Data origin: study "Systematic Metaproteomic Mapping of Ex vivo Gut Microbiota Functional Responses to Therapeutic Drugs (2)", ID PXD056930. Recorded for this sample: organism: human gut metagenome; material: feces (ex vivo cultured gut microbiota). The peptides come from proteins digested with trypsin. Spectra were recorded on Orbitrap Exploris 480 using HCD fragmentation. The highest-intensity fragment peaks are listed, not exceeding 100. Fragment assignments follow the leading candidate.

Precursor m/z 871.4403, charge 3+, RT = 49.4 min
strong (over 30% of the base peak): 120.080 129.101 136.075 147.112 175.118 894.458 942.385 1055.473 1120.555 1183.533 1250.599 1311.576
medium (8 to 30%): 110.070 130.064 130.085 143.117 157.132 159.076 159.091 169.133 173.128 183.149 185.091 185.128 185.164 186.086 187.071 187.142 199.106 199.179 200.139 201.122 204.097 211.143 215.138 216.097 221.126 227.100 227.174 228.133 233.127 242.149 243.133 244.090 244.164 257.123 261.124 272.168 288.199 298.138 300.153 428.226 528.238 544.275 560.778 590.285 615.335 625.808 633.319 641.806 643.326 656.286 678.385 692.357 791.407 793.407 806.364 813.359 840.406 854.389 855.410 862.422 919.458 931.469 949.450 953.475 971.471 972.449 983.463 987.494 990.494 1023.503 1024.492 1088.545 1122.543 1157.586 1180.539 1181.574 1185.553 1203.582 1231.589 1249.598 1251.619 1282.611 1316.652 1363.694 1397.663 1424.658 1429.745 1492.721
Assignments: 175.12 is y1 +R, 288.20 is y2 +I, 678.39 is y6, 793.41 is y7 +D, 894.46 is y8 +T, 1023.50 is y9 +E, 1120.56 is y10 +P, 560.78 is y10^2+, 1249.60 is y11 +E, 261.12 is b2 +YP, 840.41 is b7, 953.48 is b8 +L, 590.29 is b10^2+ +PE, 1250.60 is b11 +A, 625.81 is b11^2+, 1363.69 is b12 +L, 1492.72 is b13 +E, 1231.59 is y11-18, 233.13 is a2, 298.14 is int. PEA, 110.07 is H immonium, 120.08 is F immonium, 136.08 is Y immonium
Best hit: YPPFHPTLPEALEPETDTFAAIR
Est. probability: 0.99
Other candidates: -
Modified residues: none; Elemental formula: C122H178N28O36; Theoretical neutral mass: 2611.2959 Da; Precursor mass error: +1.2 ppm; Intensity explained: 34%; Cleavages seen: 13 of 22; Stretches of unproven order: Y1-P2, P3-T7, P9-E10, T18-A21